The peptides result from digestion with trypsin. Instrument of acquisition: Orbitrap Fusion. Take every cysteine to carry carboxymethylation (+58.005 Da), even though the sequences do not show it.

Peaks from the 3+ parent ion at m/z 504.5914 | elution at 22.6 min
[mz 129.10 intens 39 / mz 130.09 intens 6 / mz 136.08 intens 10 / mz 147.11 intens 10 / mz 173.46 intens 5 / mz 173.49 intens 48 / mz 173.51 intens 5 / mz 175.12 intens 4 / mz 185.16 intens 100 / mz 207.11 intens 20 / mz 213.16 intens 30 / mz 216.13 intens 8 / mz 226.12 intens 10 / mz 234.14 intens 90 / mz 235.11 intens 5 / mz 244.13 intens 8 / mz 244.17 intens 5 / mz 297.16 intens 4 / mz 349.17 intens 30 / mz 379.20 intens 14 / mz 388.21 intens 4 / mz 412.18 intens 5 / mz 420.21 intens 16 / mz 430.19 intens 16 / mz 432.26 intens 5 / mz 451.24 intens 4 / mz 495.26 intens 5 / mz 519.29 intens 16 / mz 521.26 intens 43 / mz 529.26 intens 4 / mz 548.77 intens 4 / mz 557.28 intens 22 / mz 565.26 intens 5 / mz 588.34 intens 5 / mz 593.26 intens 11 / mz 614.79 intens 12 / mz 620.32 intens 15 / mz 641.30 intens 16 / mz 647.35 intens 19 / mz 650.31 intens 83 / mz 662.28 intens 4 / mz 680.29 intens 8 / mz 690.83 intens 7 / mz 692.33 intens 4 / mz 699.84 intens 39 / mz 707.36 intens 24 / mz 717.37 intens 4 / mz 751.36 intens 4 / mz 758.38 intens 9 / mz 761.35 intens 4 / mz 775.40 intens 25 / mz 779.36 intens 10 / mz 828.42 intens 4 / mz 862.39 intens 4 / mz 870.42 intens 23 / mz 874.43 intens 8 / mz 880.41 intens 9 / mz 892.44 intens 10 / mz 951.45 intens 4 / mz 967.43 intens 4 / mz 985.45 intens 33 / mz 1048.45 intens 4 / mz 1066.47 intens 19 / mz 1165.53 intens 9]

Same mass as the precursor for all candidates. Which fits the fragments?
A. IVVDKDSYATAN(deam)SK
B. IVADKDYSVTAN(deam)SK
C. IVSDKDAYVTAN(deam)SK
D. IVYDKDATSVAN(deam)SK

The answer is B. Matched fragment ions of the b and y series: 9 for A, 15 for B, 10 for C and 8 for D.

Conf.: firm, 99%
Labelled peaks:
* 147.11 = y1
* 234.14 = y2
* 349.17 = y3
* 420.21 = y4
* 521.26 = y5
* 620.32 = y6
* 707.36 = y7
* 870.42 = y8
* 985.45 = y9
* 557.28 = y10(2+)
* 614.79 = y11(2+)
* 650.31 = y12(2+)
* 699.84 = y13(2+)
* 213.16 = b2
* 892.44 = b8
* 129.10 = y1-H2O
* 130.09 = y1-NH3
* 216.13 = y2-H2O
* 967.43 = y9-H2O
* 548.77 = y10-NH3(2+)
* 641.30 = y12-H2O(2+)
* 690.83 = y13-H2O(2+)
* 874.43 = b8-H2O
* 185.16 = a2
* 244.13 = internal DK
* 430.19 = internal ADKD
* 136.08 = Imm-Y